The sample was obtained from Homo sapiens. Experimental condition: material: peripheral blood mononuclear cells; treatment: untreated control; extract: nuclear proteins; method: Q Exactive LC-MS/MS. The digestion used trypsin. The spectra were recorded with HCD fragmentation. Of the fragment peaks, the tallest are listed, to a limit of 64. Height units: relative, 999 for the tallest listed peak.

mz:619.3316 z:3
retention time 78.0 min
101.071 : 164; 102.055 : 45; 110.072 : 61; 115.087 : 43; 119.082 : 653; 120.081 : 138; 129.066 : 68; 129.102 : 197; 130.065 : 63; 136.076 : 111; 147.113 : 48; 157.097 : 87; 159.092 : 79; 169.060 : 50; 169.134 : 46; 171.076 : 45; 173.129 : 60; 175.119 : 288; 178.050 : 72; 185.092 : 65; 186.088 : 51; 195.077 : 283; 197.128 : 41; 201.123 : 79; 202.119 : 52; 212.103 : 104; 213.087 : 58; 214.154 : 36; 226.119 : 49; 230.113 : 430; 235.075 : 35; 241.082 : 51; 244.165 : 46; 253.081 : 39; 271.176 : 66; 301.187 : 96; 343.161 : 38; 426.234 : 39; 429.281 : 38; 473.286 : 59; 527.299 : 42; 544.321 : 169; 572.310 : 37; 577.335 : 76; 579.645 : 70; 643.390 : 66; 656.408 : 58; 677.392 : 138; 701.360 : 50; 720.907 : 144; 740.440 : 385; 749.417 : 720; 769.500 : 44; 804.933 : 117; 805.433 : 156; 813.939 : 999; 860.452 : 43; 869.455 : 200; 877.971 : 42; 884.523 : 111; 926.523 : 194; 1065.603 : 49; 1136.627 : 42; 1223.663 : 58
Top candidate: TQEGSLSARWPVAGQIR (firm)
Theoretical neutral mass: 1854.9700 Da; Neutral mass: 1854.973 Da; Order not shown by the fragments: L6-S7, A8-R9, G14-I16
Peak annotations:
y15 2+: 813.939
y14 2+: 749.417
b2: 230.113
y7: 740.440
y1: 175.119
y16-NH3 2+: 869.455
y8: 926.523
y5: 544.321
imm(Q): 101.071
y15-NH3 2+: 805.433
y13 2+: 720.907
y12 2+: 677.392
y15-H2O 2+: 804.933
b2-H2O: 212.103
SL internal: 201.123
imm(W): 159.092
y10 2+: 577.335
AG internal: 129.066
y6: 643.390
y2-NH3: 271.176
SL-CO internal: 173.129
y4: 473.286
y11-NH3: 1223.663
b2-NH3: 213.087
a2: 202.119
GQ internal: 186.088
y9-NH3: 1065.603
PV-CO internal: 169.134
imm(E): 102.055
y10-NH3: 1136.627
y16 2+: 877.971
y5-NH3: 527.299
PV internal: 197.128
Further peaks fit a co-eluting peptide: SPQISM[Oxidation]SDIDLNLKGPK (3+), giving y1 147.113, b2 185.092, y2 244.165, y3 301.187, b4 426.234, y4 429.281, y6 656.408, y8 884.523